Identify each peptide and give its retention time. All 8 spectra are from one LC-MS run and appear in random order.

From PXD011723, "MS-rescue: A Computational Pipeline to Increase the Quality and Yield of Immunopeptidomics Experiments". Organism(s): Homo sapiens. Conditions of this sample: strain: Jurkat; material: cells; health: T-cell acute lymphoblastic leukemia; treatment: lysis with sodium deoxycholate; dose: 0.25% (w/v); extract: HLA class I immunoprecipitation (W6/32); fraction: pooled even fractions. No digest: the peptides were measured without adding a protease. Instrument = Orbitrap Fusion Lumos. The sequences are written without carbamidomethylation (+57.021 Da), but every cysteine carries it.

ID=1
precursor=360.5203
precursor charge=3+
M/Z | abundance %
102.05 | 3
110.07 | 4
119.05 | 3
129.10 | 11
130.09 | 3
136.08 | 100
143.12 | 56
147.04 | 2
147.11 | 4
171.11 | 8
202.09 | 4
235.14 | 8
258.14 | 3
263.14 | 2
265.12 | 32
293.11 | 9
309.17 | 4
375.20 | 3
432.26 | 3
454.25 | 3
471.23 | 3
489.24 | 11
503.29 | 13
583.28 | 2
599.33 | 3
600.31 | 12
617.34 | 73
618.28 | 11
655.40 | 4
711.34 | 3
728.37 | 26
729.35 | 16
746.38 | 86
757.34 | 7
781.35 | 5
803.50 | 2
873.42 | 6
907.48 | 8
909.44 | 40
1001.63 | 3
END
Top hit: AVYENAREK, 99%
Annotation: Imm-E = 102.05 | y1-H2O+ = 129.10 | y1-NH3+ = 130.09 | Imm-Y = 136.08 | a2+ = 143.12 | y1+ = 147.11 | b2+ = 171.11 | int(VY-CO) = 235.14 | y2-H2O+ = 258.14 | int(VY) = 263.14 | int(YE-CO) = 265.12 | int(YE) = 293.11 | y5++ = 309.17 | y3+ = 432.26 | int(ENAR) = 471.23 | y4+ = 503.29 | y5-H2O+ = 599.33 | y5-NH3+ = 600.31 | y5+ = 617.34 | y6-H2O+ = 728.37 | y6-NH3+ = 729.35 | y6+ = 746.38 | y7+ = 909.44
tR = 23.8 min

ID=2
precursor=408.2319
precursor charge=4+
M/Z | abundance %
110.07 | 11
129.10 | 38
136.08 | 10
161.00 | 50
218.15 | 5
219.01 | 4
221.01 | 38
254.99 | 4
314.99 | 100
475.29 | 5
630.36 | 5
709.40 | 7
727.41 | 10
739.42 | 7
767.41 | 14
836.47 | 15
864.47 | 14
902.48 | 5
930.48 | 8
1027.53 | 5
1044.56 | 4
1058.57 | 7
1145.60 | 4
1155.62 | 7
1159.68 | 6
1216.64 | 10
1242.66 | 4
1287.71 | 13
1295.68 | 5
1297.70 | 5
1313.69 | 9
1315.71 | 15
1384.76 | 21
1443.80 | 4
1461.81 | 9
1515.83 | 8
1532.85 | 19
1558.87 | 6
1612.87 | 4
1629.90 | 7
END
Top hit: PSARTLTHYKSAVKA, 99%
Annotation: Imm-H = 110.07 | Imm-Y = 136.08 | y2+ = 218.15 | y5+ = 475.29 | b7-H2O+ = 709.40 | b7+ = 727.41 | a8+ = 836.47 | b8+ = 864.47 | b9+ = 1027.53 | b10+ = 1155.62 | b11+ = 1242.66 | b12-H2O+ = 1295.68 | b12+ = 1313.69 | y14-NH3+ = 1515.83 | y14+ = 1532.85 | parent+ = 1629.90
tR = 30.7 min

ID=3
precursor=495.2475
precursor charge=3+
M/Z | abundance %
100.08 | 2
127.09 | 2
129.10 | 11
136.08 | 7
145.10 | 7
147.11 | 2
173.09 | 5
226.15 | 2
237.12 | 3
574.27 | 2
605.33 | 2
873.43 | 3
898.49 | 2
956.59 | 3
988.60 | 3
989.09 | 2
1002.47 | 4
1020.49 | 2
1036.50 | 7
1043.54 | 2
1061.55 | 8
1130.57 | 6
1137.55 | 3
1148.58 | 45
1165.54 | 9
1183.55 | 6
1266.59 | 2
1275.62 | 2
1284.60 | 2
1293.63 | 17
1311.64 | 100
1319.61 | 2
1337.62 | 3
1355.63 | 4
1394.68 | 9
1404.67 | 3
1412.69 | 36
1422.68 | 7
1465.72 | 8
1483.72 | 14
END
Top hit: ATYSYRHGSGKEK, 99%
Annotation: y1-H2O+ = 129.10 | Imm-Y = 136.08 | a2+ = 145.10 | y1+ = 147.11 | b2+ = 173.09 | y6+ = 605.33 | y8+ = 898.49 | y9-H2O+ = 1043.54 | y9+ = 1061.55 | y10-H2O+ = 1130.57 | y10+ = 1148.58 | y11-H2O+ = 1293.63 | y11+ = 1311.64 | b12-H2O+ = 1319.61 | b12+ = 1337.62 | y12-H2O+ = 1394.68 | y12+ = 1412.69 | parent+ = 1483.72
tR = 21.6 min

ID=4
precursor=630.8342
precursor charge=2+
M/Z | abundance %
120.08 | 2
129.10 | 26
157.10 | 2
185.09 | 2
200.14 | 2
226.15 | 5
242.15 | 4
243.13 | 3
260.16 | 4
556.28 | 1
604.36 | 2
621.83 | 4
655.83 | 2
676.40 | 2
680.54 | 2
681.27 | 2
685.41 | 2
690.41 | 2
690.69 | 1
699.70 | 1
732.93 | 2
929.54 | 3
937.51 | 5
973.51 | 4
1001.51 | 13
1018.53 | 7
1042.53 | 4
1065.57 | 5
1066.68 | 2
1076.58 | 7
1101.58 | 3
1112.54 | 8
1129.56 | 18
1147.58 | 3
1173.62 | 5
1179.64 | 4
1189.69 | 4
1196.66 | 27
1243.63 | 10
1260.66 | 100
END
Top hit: SPM(+15.99)KEKGNIQL, 99%
Annotation: a2+ = 157.10 | b2+ = 185.09 | y2-H2O+ = 242.15 | y2-NH3+ = 243.13 | y2+ = 260.16 | b10-H2O++ = 556.28 | parent-H2O++ = 621.83 | y8+ = 929.54 | b9-CH4SO+ = 937.51 | a9+ = 973.51 | b9+ = 1001.51 | b10-CH4SO+ = 1065.57 | y9+ = 1076.58 | a10+ = 1101.58 | b10-NH3+ = 1112.54 | b10+ = 1129.56 | y10+ = 1173.62 | parent+ = 1260.66
tR = 31.7 min

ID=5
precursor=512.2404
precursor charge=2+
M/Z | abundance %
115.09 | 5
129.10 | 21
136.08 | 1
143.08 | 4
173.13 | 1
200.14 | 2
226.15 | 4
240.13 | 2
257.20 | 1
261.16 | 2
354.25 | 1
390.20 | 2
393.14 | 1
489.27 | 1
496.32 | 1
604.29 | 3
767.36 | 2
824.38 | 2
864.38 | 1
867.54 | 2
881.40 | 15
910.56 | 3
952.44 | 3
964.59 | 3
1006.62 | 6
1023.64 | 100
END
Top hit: AAGGYDVEKN, 99%
Annotation: a2+ = 115.09 | Imm-Y = 136.08 | b2+ = 143.08 | y2+ = 261.16 | y3+ = 390.20 | int(GGYD) = 393.14 | y4+ = 489.27 | y5+ = 604.29 | y6+ = 767.36 | y7+ = 824.38 | y8-NH3+ = 864.38 | y8+ = 881.40 | y9+ = 952.44
tR = 29.1 min

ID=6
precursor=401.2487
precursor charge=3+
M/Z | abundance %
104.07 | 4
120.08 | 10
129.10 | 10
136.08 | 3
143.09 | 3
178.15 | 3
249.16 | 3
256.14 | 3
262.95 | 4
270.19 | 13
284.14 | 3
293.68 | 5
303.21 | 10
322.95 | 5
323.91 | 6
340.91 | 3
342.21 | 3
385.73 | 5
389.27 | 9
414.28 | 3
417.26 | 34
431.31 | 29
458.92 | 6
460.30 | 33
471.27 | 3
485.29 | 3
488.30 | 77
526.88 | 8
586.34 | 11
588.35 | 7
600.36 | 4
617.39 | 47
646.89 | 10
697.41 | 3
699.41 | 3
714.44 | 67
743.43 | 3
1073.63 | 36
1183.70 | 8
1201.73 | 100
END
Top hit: RLFAPWKRK, 99%
Annotation: Imm-F = 120.08 | y1-H2O+ = 129.10 | int(PW-CO) = 256.14 | b2+ = 270.19 | int(PW) = 284.14 | y2+ = 303.21 | a3+ = 389.27 | y3-NH3+ = 414.28 | b3+ = 417.26 | y3+ = 431.31 | a4+ = 460.30 | b4-NH3+ = 471.27 | b4+ = 488.30 | y4-NH3+ = 600.36 | y4+ = 617.39 | y5-NH3+ = 697.41 | y5+ = 714.44 | parent+ = 1201.73
tR = 32.5 min

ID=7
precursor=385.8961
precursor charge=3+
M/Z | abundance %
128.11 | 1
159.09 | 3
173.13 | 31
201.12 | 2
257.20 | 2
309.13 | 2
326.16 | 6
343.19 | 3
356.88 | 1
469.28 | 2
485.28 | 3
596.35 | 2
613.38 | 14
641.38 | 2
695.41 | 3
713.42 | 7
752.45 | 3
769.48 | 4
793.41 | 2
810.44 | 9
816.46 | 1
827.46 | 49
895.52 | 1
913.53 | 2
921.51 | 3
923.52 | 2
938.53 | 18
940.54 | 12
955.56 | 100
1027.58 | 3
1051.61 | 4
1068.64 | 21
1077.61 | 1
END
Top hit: SLWRPVRNK, 99%
Annotation: Imm-W = 159.09 | a2+ = 173.13 | b2+ = 201.12 | int(WR) = 343.19 | y8+++ = 356.88 | y5-NH3+ = 596.35 | y5+ = 613.38 | y6-NH3+ = 752.45 | y6+ = 769.48 | b7+ = 895.52 | y7-NH3+ = 938.53 | y7+ = 955.56 | y8-NH3+ = 1051.61 | y8+ = 1068.64
tR = 30.8 min

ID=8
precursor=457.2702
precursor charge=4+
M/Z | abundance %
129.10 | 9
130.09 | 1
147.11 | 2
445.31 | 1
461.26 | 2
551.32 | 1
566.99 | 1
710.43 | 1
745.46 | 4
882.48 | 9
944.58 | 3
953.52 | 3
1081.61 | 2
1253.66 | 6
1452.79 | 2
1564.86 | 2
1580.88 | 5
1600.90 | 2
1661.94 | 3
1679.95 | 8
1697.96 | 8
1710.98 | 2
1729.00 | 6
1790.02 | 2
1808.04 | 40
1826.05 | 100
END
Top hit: PKRKAEGDAKGDKAKVK, 99%
Annotation: y1-H2O+ = 129.10 | y1-NH3+ = 130.09 | y1+ = 147.11 | y4+ = 445.31 | b13+++ = 461.26 | b6+ = 710.43 | y7+ = 745.46 | b8+ = 882.48 | y9+ = 944.58 | b9+ = 953.52 | b10+ = 1081.61 | b12+ = 1253.66 | b14+ = 1452.79 | b15+ = 1580.88 | y15+ = 1600.90 | b16-H2O+ = 1661.94 | b16+ = 1679.95 | y16-H2O+ = 1710.98 | y16+ = 1729.00 | parent+ = 1826.05
tR = 20.0 min